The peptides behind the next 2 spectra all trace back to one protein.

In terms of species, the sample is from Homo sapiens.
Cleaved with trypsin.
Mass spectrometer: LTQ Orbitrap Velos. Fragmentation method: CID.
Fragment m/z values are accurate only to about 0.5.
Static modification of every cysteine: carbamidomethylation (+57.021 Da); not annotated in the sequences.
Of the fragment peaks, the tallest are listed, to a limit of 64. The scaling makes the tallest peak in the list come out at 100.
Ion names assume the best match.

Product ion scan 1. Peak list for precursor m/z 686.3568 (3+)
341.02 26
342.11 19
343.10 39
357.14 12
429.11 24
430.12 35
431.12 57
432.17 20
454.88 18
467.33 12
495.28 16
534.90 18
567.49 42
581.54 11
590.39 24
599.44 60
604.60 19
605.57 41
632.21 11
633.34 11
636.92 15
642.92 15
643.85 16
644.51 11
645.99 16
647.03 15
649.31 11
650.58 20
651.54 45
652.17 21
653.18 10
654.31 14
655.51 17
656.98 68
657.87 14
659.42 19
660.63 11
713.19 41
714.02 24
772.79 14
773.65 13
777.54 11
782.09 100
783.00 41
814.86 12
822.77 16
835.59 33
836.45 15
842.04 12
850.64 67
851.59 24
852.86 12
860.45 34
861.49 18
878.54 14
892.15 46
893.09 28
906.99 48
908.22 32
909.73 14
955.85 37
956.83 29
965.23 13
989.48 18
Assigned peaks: y8^2 (454.88), y9^2 (534.90), y10^2 (599.44), y11^2 (656.98), y12^2 (713.19), y13^2 (782.09), y14^2 (850.64), y14^3 (567.49), y15^2 (906.99), b5 (632.21), b7 (860.45), b8 (989.48), b14^2 (835.59), b15^2 (892.15), b16^2 (955.85), b4 or b8^2 (495.28), b7 M+1 (861.49)
Match: MIIHHLDECPHSQALKK, secure

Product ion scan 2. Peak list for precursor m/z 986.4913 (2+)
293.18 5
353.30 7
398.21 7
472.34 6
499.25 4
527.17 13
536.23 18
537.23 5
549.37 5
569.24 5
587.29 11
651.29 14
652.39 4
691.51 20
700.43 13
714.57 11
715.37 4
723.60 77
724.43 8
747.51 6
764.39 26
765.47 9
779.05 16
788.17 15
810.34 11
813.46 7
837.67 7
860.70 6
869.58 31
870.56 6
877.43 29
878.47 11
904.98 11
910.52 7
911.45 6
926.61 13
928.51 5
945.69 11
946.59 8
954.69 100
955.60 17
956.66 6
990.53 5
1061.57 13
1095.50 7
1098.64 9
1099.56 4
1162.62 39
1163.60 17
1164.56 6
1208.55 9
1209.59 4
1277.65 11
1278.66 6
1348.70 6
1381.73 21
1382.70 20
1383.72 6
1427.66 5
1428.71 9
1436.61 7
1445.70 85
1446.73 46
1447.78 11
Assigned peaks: y4 (536.23), y5 (651.29), y6 (764.39), y7 (877.43), y8 (990.53), y9 (1061.57), y10 (1162.62), y11 (1277.65), y12 (1348.70), y13 (1445.70), y13^2 (723.60), y14^2 (788.17), y15^2 (869.58), y16^2 (904.98), b3 (398.21), b4 (527.17), b7 (810.34), b10 (1095.50), b11 (1208.55), b13 (1436.61), y13-H2O (1427.66), y13-NH3 (1428.71), y13-H2O^2 (714.57), y14-H2O^2 (779.05), a4 (499.25), y4 M+1 (537.23), y5 M+1 (652.39), y6 M+1 (765.47), y7 M+1 (878.47), y10 M+1 (1163.60), b11 M+1 (1209.59), y11 M+1 (1278.66), y13 M+1 (1446.73)
Match: YAYEPADTALLLDNM[+15.9949]KK, secure

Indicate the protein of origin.
Anterior gradient protein 2 homolog (AGR2, O95994).

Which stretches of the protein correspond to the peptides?
MIIHHLDECPHSQALKK (73-89), YAYEPADTALLLDNMKK (150-166).

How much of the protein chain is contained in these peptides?
The peptides cover 34 of the 175 residues, i.e. 19%.